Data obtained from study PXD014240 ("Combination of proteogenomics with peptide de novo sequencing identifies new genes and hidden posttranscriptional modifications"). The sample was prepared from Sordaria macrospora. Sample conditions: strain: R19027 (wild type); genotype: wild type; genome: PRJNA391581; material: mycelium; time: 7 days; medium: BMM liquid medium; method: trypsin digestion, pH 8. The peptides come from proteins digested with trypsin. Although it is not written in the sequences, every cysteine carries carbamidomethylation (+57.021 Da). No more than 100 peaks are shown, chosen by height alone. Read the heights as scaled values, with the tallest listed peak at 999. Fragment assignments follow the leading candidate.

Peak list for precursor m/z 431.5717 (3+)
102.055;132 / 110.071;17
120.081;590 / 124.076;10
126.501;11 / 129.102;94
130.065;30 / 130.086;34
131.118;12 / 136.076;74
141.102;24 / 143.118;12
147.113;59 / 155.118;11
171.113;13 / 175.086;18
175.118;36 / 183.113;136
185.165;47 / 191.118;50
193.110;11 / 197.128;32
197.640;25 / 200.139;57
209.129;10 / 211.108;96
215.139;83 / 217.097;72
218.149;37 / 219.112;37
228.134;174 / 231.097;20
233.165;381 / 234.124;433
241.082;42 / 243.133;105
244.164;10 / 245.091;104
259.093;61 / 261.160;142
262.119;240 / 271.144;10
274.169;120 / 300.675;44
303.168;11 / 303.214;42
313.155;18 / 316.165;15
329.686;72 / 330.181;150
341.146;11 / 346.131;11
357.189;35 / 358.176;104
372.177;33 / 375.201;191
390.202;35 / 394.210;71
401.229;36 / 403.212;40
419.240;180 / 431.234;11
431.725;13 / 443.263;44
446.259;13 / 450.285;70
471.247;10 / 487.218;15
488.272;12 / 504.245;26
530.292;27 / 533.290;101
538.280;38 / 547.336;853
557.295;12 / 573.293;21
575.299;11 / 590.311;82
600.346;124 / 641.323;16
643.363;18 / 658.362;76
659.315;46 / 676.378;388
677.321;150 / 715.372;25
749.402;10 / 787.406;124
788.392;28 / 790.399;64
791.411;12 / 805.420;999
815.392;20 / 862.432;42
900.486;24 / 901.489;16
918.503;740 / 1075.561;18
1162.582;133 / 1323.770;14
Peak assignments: 102.06: Imm-E; 120.08: Imm-F; 129.10: y1-H2O; 130.09: y1-NH3; 147.11: y1; 200.14: a2; 211.11: b2-NH3; 215.14: int. LE-CO; 228.13: b2; 231.10: int. EE-CO; 233.17: int. FL-CO; 234.12: int. NF-CO; 241.08: int. EE-H2O; 243.13: int. LE; 259.09: int. EE; 261.16: int. FL; 262.12: int. NF; 274.17: y4(2+); 303.21: y2; 329.69: y5-H2O(2+); 330.18: y5-NH3(2+); 357.19: b3-H2O; 358.18: b3-NH3; 372.18: int. LEE; 375.20: b3; 390.20: int. FLE; 394.21: y6-H2O(2+); 401.23: int. PFR; 403.21: y6(2+); 450.29: y3; 504.25: int. NFLE; 533.29: y8(2+); 547.34: y4; 590.31: y9(2+); 658.36: y5-H2O; 676.38: y5; 787.41: y6-H2O; 788.39: y6-NH3; 805.42: y6; 900.49: y7-H2O; 901.49: y7-H2O 13C; 918.50: y7; 1162.58: y9-NH3
Sequence: INFLEEPFRK, probability 99%
Molecular formula: C61H93N15O16 | Calculated mass: 1291.6925 Da | Error: +0.6 ppm | Matched intensity: 79% | Backbone bonds with an ion: 9 of 9 | Protein's organism: Sordaria macrospora